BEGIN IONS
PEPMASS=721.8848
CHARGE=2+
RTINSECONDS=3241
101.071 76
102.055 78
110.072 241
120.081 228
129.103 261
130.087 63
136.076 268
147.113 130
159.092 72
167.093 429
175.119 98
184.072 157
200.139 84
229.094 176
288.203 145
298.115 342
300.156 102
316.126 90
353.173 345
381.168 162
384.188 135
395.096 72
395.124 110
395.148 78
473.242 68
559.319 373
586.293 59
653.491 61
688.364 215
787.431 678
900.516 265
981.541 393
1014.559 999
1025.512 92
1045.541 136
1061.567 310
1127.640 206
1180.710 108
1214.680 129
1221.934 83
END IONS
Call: (+57.02)-GNSINIVEGVDRI
Confidence in the match: 65%
Peak annotations: 288.203 y2, 559.319 y5, 688.364 y6, 787.431 y7, 900.516 y8, 1014.559 y9, 1127.640 y10, 1214.680 y11, 229.094 b2, 316.126 b3, 298.115 b3-H2O, 102.055 immonium E

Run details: Species sampled: Schistosoma mansoni. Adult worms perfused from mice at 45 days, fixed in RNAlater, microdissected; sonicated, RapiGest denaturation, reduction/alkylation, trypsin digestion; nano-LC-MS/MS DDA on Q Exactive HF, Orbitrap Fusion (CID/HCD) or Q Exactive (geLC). Sample details: material: esophageal fragment; time: adult, 45 days after mouse infection. The peptides result from digestion with trypsin.